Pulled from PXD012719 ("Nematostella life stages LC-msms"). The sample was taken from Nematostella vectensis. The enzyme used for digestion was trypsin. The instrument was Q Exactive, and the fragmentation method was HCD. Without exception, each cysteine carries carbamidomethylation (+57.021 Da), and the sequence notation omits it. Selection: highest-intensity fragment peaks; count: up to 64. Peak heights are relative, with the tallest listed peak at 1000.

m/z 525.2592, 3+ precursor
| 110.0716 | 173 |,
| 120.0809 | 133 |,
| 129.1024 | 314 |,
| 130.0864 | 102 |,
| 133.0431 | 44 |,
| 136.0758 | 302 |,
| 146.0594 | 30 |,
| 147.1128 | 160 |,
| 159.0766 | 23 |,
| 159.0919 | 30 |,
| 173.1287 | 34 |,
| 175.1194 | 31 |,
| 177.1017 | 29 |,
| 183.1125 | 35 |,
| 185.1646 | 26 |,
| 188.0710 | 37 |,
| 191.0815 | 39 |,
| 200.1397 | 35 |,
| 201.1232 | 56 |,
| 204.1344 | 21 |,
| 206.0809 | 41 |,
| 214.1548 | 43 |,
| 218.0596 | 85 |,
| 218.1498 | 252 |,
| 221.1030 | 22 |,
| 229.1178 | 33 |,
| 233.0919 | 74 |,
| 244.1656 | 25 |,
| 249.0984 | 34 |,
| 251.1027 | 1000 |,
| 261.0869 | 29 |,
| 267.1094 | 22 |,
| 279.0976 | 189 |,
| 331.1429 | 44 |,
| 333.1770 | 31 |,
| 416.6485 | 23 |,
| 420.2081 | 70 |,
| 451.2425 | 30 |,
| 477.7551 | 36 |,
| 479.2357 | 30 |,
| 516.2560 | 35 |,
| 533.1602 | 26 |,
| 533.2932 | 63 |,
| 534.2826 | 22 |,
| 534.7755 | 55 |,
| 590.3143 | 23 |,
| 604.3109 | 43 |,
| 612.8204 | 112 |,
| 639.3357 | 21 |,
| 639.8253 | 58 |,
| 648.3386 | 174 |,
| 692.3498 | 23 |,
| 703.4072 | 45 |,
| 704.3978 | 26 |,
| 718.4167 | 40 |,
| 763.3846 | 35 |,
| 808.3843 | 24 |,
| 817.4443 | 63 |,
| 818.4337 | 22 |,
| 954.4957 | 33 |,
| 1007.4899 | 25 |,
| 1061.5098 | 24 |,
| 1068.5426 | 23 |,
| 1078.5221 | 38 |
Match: DYAGVNHNGILSDAK
Estimated confidence: secure, 99%
Formula: C67H104N20O24 | Error: +1.6 ppm | Intensity explained: 70% | Bond coverage: 10 of 14 | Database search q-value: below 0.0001 | Source protein: Group XV phospholipase A2 (NEMVEDRAFT_v1g192479, A7SQQ2) | Residues: 385-399
Peak assignments: 110.0716 [H immonium] | 129.1024 [y1-18] | 130.0864 [y1-17] | 136.0758 [Y immonium] | 147.1128 [y1] | 200.1397 [y2-18] | 201.1232 [y2-17] | 218.1498 [y2] | 251.1027 [a2] | 261.0869 [b2-18] | 279.0976 [b2] | 333.1770 [y3] | 420.2081 [y4] | 477.7551 [y9(2+)] | 533.2932 [y5] | 534.7755 [y10(2+)] | 604.3109 [y12-17(2+)] | 612.8204 [y12(2+)] | 639.3357 [y13-18(2+)] | 639.8253 [y13-17(2+)] | 648.3386 [y13(2+)] | 817.4443 [y8] | 954.4957 [y9] | 1068.5426 [y10]